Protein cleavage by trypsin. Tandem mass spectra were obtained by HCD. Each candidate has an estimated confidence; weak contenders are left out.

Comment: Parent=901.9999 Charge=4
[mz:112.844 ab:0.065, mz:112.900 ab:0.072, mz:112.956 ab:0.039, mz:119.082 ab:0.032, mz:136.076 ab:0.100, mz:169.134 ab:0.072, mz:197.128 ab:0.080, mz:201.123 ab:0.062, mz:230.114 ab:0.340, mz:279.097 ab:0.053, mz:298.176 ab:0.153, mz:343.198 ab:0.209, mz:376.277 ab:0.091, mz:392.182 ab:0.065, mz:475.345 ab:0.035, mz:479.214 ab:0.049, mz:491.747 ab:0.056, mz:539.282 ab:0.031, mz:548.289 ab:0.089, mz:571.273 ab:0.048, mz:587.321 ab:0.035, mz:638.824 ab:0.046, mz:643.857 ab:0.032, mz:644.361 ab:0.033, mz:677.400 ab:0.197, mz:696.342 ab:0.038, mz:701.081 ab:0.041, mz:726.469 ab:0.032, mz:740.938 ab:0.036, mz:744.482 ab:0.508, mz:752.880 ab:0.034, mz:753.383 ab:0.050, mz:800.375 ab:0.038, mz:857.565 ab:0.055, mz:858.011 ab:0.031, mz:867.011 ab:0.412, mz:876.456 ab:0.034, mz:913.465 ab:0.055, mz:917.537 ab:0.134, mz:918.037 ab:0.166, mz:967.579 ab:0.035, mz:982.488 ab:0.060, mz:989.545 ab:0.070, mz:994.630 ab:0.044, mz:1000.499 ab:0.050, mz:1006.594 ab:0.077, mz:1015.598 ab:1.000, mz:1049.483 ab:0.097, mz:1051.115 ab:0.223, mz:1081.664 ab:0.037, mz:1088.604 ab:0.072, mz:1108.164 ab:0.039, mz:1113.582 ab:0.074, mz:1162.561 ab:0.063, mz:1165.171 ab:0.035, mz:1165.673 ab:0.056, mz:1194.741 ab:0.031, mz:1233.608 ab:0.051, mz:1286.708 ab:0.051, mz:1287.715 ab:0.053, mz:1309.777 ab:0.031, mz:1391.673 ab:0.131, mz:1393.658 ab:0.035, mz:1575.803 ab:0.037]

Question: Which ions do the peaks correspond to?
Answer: 1015.598 -> y18++, 744.482 -> y5, 867.011 -> y15++, 230.114 -> b2, 1051.115 -> y19++, 343.198 -> b3, 677.400 -> y18+++, 918.037 -> y16++ isotope, 298.176 -> int. LPS, 917.537 -> y16++, 1391.673 -> b13, 136.076 -> imm(Y), 376.277 -> y1, 197.128 -> int. PV, 1006.594 -> y18-H2O++, 1113.582 -> b11, 169.134 -> int. PV-CO, 392.182 -> int. LYD, 201.123 -> int. LS, 982.488 -> b10-H2O, 1165.673 -> y21++ isotope, 913.465 -> b9, 857.565 -> y6, 279.097 -> int. YD, 1000.499 -> b10, 479.214 -> int. SLYD, 571.273 -> int. PSGSEL, 994.630 -> y7, 701.081 -> y19+++, 800.375 -> b8, 1081.664 -> y8, 1575.803 -> b15, 475.345 -> y2, 1165.171 -> y21++, 726.469 -> y5-H2O, 1309.777 -> y10, 1194.741 -> y9, 858.011 -> y15-H2O++, 539.282 -> int. PGVAVD

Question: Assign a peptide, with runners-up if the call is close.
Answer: TQLPSGSELSLYDIAPVTPGVAVDLSHIPTAVK[+229.1629]
Confidence: 99%
Lower-ranked matches: n/a

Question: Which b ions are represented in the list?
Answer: b2, b3, b8, b9, b10, b11, b13 and b15.

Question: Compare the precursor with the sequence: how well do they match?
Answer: The error is +2.8 ppm, given a calculated m/z of 901.9973.

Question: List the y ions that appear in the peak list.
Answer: y1, y2, y5, y6, y7, y8, y9, y10, y15, y16, y18, y19 and y21.